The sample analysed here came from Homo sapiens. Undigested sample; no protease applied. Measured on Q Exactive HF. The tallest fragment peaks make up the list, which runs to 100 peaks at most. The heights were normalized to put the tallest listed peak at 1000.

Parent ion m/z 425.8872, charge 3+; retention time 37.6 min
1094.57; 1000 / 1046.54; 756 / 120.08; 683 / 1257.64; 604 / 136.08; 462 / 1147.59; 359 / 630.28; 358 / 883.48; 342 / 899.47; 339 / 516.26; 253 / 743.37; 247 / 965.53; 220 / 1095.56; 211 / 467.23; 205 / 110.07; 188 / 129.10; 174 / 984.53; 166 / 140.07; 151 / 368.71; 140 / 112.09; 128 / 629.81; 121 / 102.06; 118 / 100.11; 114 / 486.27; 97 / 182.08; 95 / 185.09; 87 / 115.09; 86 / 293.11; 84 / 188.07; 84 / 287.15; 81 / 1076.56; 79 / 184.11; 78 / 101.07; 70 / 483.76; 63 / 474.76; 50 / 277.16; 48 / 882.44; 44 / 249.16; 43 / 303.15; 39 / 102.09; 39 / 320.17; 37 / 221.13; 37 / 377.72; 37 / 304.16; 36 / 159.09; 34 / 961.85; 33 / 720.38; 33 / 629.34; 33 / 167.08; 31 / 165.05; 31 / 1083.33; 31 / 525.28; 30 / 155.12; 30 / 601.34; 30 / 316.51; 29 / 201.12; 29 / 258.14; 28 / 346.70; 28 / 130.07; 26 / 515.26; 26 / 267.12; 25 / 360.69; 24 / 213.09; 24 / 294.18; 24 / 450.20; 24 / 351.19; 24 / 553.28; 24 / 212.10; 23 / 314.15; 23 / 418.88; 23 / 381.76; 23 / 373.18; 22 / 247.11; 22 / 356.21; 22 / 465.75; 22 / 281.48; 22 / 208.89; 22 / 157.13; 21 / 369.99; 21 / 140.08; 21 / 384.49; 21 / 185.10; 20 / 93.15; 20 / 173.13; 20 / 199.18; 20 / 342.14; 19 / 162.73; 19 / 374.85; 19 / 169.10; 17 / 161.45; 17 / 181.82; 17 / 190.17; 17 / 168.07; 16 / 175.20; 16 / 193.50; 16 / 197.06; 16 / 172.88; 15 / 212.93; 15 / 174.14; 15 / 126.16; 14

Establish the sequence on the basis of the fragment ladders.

For precursor m/z 425.8872 and charge 3+: neutral mass 1274.640 Da.

y series read C-terminus first; origin at water plus a proton (19.018):
y1 182.08: +163.06 = Y
y3 467.23: +285.15 = tentatively E + R, or V + W, order unknown
y4 630.28: +163.05 = Y
y5 743.37: +113.09 = L/I
y6 899.47: +156.10 = R
y7 1046.54: +147.07 = F
y8 1147.59: +101.05 = T
The gap from the last y ion to the whole peptide (MH+) is 128.06, which corresponds to Q

b ladder, read from the N-terminal end, beginning with a proton (1.007):
b? 965.53: +964.52 = a gap that this step does not resolve
b? 1094.57: +129.04 = E
From the final b ion to the whole peptide (MH+ minus water): 163.07 = Y

The complement of y 467.23 lies 156.11 from b 965.53: R

The assignment is QTFRLYREY, and calculation gives its mass as 1274.641 Da. The steps do not tell L from I, so the letters chosen there are not shown by the ladders.

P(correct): 99%
Interpreted peaks:
1094.57 → b8
1046.54 → y7
120.08 → imm. F
136.08 → imm. Y
1147.59 → y8
630.28 → y4
899.47 → y6
516.26 → b4-NH3
743.37 → y5
965.53 → b7
467.23 → y3
112.09 → imm. R-NH3
102.06 → imm. E
182.08 → y1
293.11 → y2-H2O
1076.56 → b8-H2O
101.07 → a1
474.76 → b7-NH3^2
277.16 → int(LY)
882.44 → y6-NH3
249.16 → int(LY-CO)
320.17 → int(YR)
629.34 → b5-NH3
258.14 → b4-H2O^2
213.09 → b2-NH3
212.10 → b2-H2O